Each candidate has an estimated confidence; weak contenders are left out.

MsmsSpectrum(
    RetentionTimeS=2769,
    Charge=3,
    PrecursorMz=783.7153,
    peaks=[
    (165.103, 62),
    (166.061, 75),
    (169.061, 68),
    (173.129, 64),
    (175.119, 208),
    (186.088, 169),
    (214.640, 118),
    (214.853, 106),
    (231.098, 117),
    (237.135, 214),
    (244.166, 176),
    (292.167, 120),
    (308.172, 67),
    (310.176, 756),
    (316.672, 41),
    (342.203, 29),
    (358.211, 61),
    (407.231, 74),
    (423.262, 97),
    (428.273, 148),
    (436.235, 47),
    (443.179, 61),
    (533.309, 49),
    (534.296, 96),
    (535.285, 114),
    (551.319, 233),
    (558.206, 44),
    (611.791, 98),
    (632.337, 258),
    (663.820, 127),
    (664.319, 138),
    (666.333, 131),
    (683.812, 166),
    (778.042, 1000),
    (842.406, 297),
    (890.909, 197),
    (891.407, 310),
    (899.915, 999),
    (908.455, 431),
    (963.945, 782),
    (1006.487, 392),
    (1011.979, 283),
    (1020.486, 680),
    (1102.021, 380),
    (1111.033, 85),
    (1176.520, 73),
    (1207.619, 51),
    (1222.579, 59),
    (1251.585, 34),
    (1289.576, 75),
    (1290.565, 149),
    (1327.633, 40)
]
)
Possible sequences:
#1 QQERLEEREQDIEDQLYK | highly likely
Mods: none; Chemical formula: C98H157N29O38; Intensity explained: 71%; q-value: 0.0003; Protein: E3 ubiquitin-protein ligase TRIM8 (Trim8, Q99PJ2); Stretches of unproven order: Q2-Q10, I12-E13
Ion assignments: {"778.042": "precursor-NH3^3", "899.915": "b14^2", "963.945": "b15^2", "310.176": "y2", "1020.486": "b16^2", "908.455": "y7", "1006.487": "y8-NH3", "1102.021": "b17^2", "891.407": "b14-NH3^2", "842.406": "b13^2", "1011.979": "b16-NH3^2", "551.319": "y4", "890.909": "b14-H2O^2", "664.319": "b10^2 13C", "666.333": "y5", "663.820": "b10^2", "292.167": "y2-H2O", "423.262": "y3", "534.296": "y4-NH3", "1111.033": "y17^2", "533.309": "y4-H2O"}

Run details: Origin (species): Mus musculus. Experimental condition: material: nuclear extract; extract: GFP-trap immunoprecipitate. Proteins were digested with trypsin. The fragmentation method was HCD, and the measurements were made on Q Exactive HF-X.